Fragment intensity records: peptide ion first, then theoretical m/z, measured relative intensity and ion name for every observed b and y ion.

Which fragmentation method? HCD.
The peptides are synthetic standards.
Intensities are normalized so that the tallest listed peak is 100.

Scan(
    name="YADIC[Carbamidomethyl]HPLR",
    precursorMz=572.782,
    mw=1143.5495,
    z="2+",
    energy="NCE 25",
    peaks=[(175.119, 19, "y1"), (235.108, 40, "b2"), (261.661, 1, "y4 2+"), (288.203, 4, "y2"), (341.676, 9, "y5 2+"), (350.135, 69, "b3"), (385.256, 70, "y3"), (398.218, 29, "y6 2+"), (455.732, 87, "y7 2+"), (463.219, 10, "b4"), (491.250, 74, "y8 2+"), (522.315, 47, "y4"), (623.249, 8, "b5"), (682.345, 100, "y5"), (760.308, 29, "b6"), (795.429, 35, "y6"), (910.456, 94, "y7"), (970.445, 7, "b8"), (981.493, 26, "y8")]
)

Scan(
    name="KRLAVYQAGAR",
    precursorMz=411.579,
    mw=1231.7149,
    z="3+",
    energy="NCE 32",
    peaks=[(175.119, 51, "y1"), (235.166, 4, "b4 2+"), (246.156, 5, "y2"), (284.700, 3, "b5 2+"), (285.203, 7, "b2"), (303.178, 44, "y3"), (374.215, 100, "y4"), (469.325, 25, "b4"), (502.273, 47, "y5"), (568.393, 42, "b5"), (665.337, 20, "y6"), (731.456, 18, "b6")]
)

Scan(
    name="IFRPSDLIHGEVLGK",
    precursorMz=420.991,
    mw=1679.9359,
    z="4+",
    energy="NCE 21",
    peaks=[(370.208, 4, "y7 2+"), (474.268, 12, "y13 3+"), (483.293, 2, "y9 2+"), (523.291, 100, "y14 3+"), (602.351, 3, "y6"), (633.336, 2, "b11 2+"), (682.870, 4, "b12 2+"), (716.373, 2, "b6"), (739.410, 2, "y7"), (829.457, 2, "b7")]
)

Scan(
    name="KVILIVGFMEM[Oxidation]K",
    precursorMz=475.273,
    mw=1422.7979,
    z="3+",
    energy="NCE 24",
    peaks=[(147.113, 4, "y1"), (277.619, 4, "y4 2+"), (294.148, 6, "y2"), (333.749, 4, "b6 2+"), (341.255, 6, "b3"), (351.153, 12, "y5 2+"), (379.664, 3, "y6 2+"), (423.191, 9, "y3"), (429.198, 12, "y7 2+"), (454.339, 31, "b4"), (554.231, 36, "y4"), (567.423, 100, "b5"), (666.491, 10, "b6"), (701.300, 20, "y5"), (723.513, 17, "b7"), (758.321, 79, "y6"), (857.390, 16, "y7"), (870.581, 5, "b8")]
)

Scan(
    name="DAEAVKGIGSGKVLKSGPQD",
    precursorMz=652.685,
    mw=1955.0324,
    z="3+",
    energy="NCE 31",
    peaks=[(134.045, 9, "y1"), (187.071, 85, "b2"), (316.114, 86, "b3"), (359.156, 31, "y3"), (387.151, 100, "b4"), (416.178, 12, "y4"), (486.219, 28, "b5"), (503.210, 24, "y5"), (514.790, 5, "y10 2+"), (586.817, 9, "y12 2+"), (606.833, 31, "b13 2+"), (631.305, 58, "y6"), (643.359, 9, "y13 2+"), (663.375, 16, "b14 2+"), (671.336, 14, "b7"), (671.870, 68, "y14 2+"), (735.917, 96, "y15 2+"), (744.389, 95, "y7"), (784.420, 18, "b8"), (785.452, 52, "y16 2+"), (799.449, 13, "b17 2+"), (820.970, 75, "y17 2+"), (841.441, 8, "b9"), (843.457, 72, "y8"), (885.491, 46, "y18 2+"), (912.005, 7, "b19 2+"), (985.495, 12, "b11"), (1113.590, 8, "b12"), (1172.627, 6, "y12")]
)

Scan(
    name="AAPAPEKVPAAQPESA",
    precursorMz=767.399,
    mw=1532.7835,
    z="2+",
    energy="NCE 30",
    peaks=[(143.081, 3, "b2"), (177.087, 7, "y2"), (240.134, 21, "b3"), (306.130, 4, "y3"), (311.171, 10, "b4"), (403.182, 100, "y4"), (531.241, 3, "y5"), (612.317, 15, "y12 2+"), (665.362, 3, "b7"), (696.362, 8, "y14 2+"), (764.430, 23, "b8"), (770.368, 20, "y8"), (861.483, 4, "b9"), (932.520, 3, "b10"), (1003.557, 8, "b11"), (1131.616, 42, "b12"), (1223.627, 21, "y12"), (1294.664, 3, "y13")]
)

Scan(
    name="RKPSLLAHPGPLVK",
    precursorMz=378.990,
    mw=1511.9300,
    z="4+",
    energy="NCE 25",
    peaks=[(147.113, 24, "y1"), (191.632, 1, "b3 2+"), (228.663, 3, "y4 2+"), (246.181, 7, "y2"), (285.203, 8, "b2"), (291.690, 2, "b5 2+"), (301.856, 8, "b8 3+"), (305.700, 100, "y6 2+"), (348.232, 2, "b6 2+"), (353.214, 28, "b10 3+"), (359.265, 1, "y3"), (374.229, 5, "y7 2+"), (383.750, 6, "b7 2+"), (385.565, 4, "b11 3+"), (409.748, 3, "y8 2+"), (410.252, 5, "y12 3+"), (423.259, 8, "b12 3+"), (452.280, 74, "b8 2+"), (456.318, 17, "y4"), (466.290, 11, "y9 2+"), (500.806, 1, "b9 2+"), (513.340, 21, "y5"), (522.832, 5, "y10 2+"), (529.317, 23, "b10 2+"), (566.348, 3, "y11 2+"), (577.843, 3, "b11 2+"), (582.372, 2, "b5"), (610.392, 31, "y6"), (634.385, 50, "b12 2+"), (695.456, 3, "b6"), (766.493, 18, "b7"), (818.488, 1, "y8"), (903.552, 7, "b8")]
)

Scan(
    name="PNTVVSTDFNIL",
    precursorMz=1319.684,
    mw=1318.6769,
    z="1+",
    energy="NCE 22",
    peaks=[(412.219, 6, "b4"), (511.287, 20, "b5"), (598.320, 11, "b6"), (809.404, 13, "y7"), (814.394, 26, "b8"), (908.472, 14, "y8"), (961.463, 16, "b9"), (1075.505, 29, "b10"), (1188.589, 100, "b11")]
)

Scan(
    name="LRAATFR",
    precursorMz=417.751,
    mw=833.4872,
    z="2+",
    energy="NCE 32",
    peaks=[(175.119, 47, "y1"), (270.192, 12, "b2"), (322.187, 7, "y2"), (341.230, 2, "b3"), (361.209, 13, "y6 2+"), (412.267, 10, "b4"), (423.235, 10, "y3"), (494.272, 20, "y4"), (513.314, 34, "b5"), (565.309, 100, "y5"), (660.383, 23, "b6"), (721.410, 4, "y6")]
)